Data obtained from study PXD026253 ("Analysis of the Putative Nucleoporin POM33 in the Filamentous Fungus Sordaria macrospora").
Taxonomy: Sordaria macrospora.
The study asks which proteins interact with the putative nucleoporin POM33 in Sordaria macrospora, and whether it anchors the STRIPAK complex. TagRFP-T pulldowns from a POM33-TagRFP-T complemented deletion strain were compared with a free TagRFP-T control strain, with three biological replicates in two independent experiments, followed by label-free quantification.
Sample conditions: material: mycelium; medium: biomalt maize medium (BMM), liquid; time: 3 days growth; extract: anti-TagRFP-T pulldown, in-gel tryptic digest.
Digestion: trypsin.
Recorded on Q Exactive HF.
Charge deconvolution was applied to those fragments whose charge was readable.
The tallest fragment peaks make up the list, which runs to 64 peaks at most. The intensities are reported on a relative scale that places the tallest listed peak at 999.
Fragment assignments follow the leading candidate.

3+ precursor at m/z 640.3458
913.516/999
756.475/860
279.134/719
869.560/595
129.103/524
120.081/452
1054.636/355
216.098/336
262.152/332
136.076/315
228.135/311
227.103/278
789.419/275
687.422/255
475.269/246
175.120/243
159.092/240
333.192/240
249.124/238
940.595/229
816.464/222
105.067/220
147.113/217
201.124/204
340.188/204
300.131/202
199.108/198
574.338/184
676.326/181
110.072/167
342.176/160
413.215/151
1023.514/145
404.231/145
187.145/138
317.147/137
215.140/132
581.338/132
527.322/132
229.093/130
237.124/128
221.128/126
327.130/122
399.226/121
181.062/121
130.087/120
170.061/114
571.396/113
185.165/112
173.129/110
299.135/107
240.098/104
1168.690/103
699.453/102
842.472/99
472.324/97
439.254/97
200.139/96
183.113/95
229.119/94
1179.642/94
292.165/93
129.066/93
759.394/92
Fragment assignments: 147.113 -> y1 +K, 333.192 -> y2 +W, 404.231 -> y3 +A, 475.269 -> y4 +A, 574.338 -> y5 +V, 687.422 -> y6 +L, 816.464 -> y7 +E, 913.516 -> y8 +P, 216.098 -> b2 +SQ, 317.147 -> b3 +T, 129.103 -> y1-H2O, 130.087 -> y1-NH3, 299.135 -> b3-H2O, 340.188 -> internal-PEL, 399.226 -> internal-PSLT, 439.254 -> internal-PELV, 136.076 -> immonium Y, 159.092 -> immonium W
Ranking: {"SQTYKPSLTPELVAAWK": 0.99}
Modifications: none; Chemical formula: C89H139N21O26; Share of listed intensity explained: 34%; Backbone bonds with an ion: 10 of 16; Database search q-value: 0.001; Protein match: Coatomer subunit beta' (SMACR_03013, A0A8S8ZFS9); Protein positions: 760-776; Species: Sordaria macrospora; Observed mass: 1918.016 Da; Termini: one end was not made by the enzyme; Residues whose order the peaks leave open: S1-Q2, Y4-T9